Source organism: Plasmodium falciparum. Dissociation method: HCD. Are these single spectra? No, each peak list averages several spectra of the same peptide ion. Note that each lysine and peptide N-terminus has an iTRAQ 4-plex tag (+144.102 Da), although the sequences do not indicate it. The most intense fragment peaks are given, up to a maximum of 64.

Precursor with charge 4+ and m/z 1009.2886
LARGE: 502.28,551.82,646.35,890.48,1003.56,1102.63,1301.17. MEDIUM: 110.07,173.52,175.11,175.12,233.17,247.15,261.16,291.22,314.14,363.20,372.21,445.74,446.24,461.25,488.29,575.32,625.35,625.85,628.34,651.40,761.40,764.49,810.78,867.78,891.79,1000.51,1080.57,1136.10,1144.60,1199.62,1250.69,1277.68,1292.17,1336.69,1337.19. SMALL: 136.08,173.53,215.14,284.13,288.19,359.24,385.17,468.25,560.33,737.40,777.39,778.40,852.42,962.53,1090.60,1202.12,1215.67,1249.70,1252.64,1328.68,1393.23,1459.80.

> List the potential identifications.
TAELSPFIVFIAPTDQGTQTEALQQLQKDSEAIR
P(correct): 99%

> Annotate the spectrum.
175.12 (y1), 233.17 (int. FI-CO), 247.15 (int. VF), 261.16 (int. FI), 314.14 (int. PTD), 359.24 (y3), 385.17 (int. APTD), 446.24 (b3), 488.29 (y4), 575.32 (y5), 628.34 (b5-H2O), 646.35 (b5), 867.78 (y22+++), 890.48 (b7), 962.53 (y7), 1003.56 (b8), 1080.57 (y18++), 1090.60 (y8), 1102.63 (b9), 1136.10 (y19-NH3++), 1144.60 (y19++), 1202.12 (y20++), 1249.70 (b10), 1250.69 (b10 isotope), 1252.64 (y21++), 1292.17 (y22-H2O++), 1301.17 (y22++), 1336.69 (y23++), 1337.19 (y23++ isotope), 1393.23 (y24++), 1459.80 (y11)